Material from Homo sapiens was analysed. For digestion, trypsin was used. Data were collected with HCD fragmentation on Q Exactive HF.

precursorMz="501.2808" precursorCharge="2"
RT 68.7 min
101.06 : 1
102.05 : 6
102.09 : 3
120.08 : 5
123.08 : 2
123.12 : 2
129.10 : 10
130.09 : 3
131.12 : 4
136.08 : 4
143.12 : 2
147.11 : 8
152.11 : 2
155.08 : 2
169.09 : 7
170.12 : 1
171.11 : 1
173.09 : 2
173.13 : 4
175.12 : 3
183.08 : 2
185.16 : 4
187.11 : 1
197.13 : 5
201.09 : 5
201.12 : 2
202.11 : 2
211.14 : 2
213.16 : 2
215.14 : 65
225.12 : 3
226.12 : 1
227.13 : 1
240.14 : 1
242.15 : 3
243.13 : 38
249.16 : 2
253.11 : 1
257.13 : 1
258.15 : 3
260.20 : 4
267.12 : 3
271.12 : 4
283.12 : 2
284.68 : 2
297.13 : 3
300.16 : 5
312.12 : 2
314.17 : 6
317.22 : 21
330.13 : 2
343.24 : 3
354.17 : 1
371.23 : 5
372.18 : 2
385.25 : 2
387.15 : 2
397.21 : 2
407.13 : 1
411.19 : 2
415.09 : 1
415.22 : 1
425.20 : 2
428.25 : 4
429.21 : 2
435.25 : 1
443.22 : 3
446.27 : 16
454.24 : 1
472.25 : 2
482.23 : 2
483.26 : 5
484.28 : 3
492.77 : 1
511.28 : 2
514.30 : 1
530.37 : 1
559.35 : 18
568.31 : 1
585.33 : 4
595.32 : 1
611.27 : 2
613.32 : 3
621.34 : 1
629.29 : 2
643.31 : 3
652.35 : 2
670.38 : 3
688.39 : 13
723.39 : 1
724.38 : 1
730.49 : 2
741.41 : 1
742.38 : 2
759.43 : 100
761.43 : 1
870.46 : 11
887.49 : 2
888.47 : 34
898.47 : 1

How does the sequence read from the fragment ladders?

At charge 2+, a precursor m/z of 501.2808 gives a neutral mass of 1000.547 Da.

y series, read from the C-terminus, beginning at water plus a proton (19.018):
y1 147.11: +128.09 = K
y2 260.20: +113.09 = L/I
y3 317.22: +57.02 = G
y4 446.27: +129.05 = E
y5 559.35: +113.08 = L/I
y6 688.39: +129.04 = E
y7 759.43: +71.04 = A
y8 888.47: +129.04 = a gap consistent with E
Last y ion to whole peptide (MH+): 113.08 = L/I

b ions: N-terminus first, starting mass one proton (1.007):
b2 243.13: +242.12 = a gap (could be E + L/I, or K + N, in either order)
b3 314.17: +71.04 = A
b4 443.22: +129.05 = E

Putting the steps together: L[129.04 Da]AELEGLK. This is not a full sequence. Mass does not tell L from I, so L stands for either.

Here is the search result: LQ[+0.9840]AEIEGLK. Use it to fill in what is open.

Q[+0.9840] weighs 129.043, for the gap of 129.04.
Whole peptide: calculated 1000.544 Da, measured 1000.547.

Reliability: near certain, 99%
Ions assigned: [(102.05, "imm. E"), (129.10, "y1-H2O"), (130.09, "y1-NH3"), (143.12, "int. GL-CO"), (147.11, "y1"), (171.11, "int. GL"), (173.09, "int. Q[+0.9840]A-CO"), (201.09, "int. Q[+0.9840]A"), (215.14, "a2"), (225.12, "b2-H2O"), (243.13, "b2"), (260.20, "y2"), (300.16, "int. IEG"), (312.12, "int. Q[+0.9840]AE-H2O"), (314.17, "b3"), (317.22, "y3"), (330.13, "int. Q[+0.9840]AE"), (354.17, "int. EIE-H2O"), (372.18, "int. EIE"), (415.22, "a4"), (425.20, "b4-H2O"), (428.25, "y4-H2O"), (443.22, "b4"), (446.27, "y4"), (492.77, "p-NH3(2+)"), (559.35, "y5"), (670.38, "y6-H2O"), (688.39, "y6"), (741.41, "y7-H2O"), (759.43, "y7"), (870.46, "y8-H2O"), (888.47, "y8")]